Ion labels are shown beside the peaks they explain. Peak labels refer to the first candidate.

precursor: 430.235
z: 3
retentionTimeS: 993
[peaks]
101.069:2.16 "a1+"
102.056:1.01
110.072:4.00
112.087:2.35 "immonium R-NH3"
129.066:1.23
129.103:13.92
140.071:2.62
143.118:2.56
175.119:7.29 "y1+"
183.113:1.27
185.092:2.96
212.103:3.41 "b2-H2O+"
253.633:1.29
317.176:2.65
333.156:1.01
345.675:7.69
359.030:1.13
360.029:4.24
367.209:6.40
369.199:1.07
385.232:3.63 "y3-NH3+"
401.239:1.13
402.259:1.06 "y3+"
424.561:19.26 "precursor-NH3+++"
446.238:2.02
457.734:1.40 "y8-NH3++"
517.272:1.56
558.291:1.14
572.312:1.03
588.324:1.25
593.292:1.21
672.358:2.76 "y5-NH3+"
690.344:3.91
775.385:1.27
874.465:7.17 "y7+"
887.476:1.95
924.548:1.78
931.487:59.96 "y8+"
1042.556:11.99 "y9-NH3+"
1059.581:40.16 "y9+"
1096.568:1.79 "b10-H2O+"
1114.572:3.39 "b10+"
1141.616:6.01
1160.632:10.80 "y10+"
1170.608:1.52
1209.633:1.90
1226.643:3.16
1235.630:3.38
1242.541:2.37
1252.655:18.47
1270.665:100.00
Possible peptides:
- QTKGGQTWARR	0.99
PTMs: none | Molecular formula: C54H89N21O16 | Calculated mass: 1287.6796 Da | Bonds covered: 6 of 10 | Protein's organism: Homo sapiens | Observed mass: 1287.683 Da | Order not shown by the fragments: G5-W8, A9-R10

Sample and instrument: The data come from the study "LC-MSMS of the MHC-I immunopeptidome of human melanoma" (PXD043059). The sample derives from Homo sapiens. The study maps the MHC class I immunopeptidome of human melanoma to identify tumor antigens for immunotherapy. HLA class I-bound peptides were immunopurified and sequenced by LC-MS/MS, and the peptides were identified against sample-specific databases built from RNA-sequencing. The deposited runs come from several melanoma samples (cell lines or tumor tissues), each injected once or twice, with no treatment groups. Sample details: extract: MHC class I immunoprecipitated peptides. Protease treatment was omitted before the peptides were measured. Instrument = orbitrap.